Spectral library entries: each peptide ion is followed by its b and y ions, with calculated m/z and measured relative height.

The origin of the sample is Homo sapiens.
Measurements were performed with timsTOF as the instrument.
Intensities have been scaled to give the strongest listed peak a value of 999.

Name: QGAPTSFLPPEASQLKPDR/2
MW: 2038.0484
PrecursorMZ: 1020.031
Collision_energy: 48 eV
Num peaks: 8
515.294 281 y4
542.257 699 b6
689.325 999 b7
802.409 736 b8
914.505 400 y8
1140.601 818 y10
1237.654 490 y11
1350.738 445 y12

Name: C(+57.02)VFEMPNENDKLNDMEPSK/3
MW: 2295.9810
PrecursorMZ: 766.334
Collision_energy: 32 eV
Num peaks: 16
331.198 493 y3
407.175 452 b3
410.679 513 y7^2+
536.217 588 b4
588.782 999 y10^2+
591.281 294 y5
645.803 821 y11^2+
667.258 452 b5
764.311 274 b6
767.346 438 y13^2+
815.872 472 y14^2+
820.351 678 y7
881.393 581 y15^2+
945.914 459 y16^2+
1019.448 746 y17^2+
1032.429 315 b17^2+

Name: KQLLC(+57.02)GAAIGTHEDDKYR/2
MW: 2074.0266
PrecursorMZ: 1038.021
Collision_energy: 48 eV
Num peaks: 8
466.277 999 y3
483.329 555 b4
581.304 444 y4
643.360 222 b5
825.374 340 y6
842.455 313 b8
955.539 353 b9
1120.502 261 y9